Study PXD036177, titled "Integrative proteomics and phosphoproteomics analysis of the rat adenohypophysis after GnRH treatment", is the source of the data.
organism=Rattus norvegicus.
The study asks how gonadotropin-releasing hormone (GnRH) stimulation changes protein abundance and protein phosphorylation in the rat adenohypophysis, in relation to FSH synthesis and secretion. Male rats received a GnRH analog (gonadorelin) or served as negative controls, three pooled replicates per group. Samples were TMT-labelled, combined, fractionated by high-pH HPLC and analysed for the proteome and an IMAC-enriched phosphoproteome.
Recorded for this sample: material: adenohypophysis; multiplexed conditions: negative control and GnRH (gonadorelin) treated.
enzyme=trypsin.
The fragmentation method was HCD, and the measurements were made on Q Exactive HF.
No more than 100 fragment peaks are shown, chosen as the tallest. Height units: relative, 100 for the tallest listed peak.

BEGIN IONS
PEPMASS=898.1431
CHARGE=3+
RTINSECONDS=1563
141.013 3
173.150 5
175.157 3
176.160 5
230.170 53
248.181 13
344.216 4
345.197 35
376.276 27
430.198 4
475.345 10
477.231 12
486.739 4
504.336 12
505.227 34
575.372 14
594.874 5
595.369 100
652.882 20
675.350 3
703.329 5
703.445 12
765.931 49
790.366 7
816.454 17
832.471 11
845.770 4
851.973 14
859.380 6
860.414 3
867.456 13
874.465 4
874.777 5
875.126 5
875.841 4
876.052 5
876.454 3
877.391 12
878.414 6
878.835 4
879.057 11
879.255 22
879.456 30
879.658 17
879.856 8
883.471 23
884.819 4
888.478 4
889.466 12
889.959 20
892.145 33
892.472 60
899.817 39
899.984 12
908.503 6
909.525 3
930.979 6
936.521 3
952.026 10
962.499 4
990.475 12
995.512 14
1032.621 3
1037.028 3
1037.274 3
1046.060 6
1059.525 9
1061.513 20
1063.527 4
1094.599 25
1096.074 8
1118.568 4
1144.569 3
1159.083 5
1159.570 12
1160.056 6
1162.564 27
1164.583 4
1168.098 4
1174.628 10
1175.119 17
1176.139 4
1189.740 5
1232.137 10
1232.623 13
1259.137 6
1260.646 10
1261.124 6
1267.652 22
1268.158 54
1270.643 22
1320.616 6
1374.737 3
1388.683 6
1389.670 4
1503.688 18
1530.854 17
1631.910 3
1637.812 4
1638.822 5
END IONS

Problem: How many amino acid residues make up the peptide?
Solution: It contains 18 residues.

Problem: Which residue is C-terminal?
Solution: Lysine (K)

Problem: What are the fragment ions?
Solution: 376.276 [y1]; 504.336 [y2]; 575.372 [y3]; 832.471 [y5]; 1189.740 [y6]; 595.369 [y6++]; 652.882 [y7++]; 1530.854 [y9]; 765.931 [y9++]; 1631.910 [y10]; 816.454 [y10++]; 851.973 [y11++]; 952.026 [y13++]; 1046.060 [y15++]; 1094.599 [y16++]; 345.197 [b1]; 505.227 [b2]; 703.329 [b4]; 790.366 [b5]; 877.391 [b6]; 990.475 [b7]; 1061.513 [b8]; 1162.564 [b9]; 1503.688 [b12]; 930.979 [b13++]; 1059.525 [b15++]; 1159.083 [b17++]; 859.380 [b6-H2O]; 477.231 [a2]; 892.145 [prec-H2O+++]; 892.472 [prec-NH3+++]; 230.170 [whole tag]

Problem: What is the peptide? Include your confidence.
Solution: (tmt)-DC(cam)PTSSLATPEDK(tmt)EQAQK(tmt)
Reliability: 0.99
Not ruled out: n/a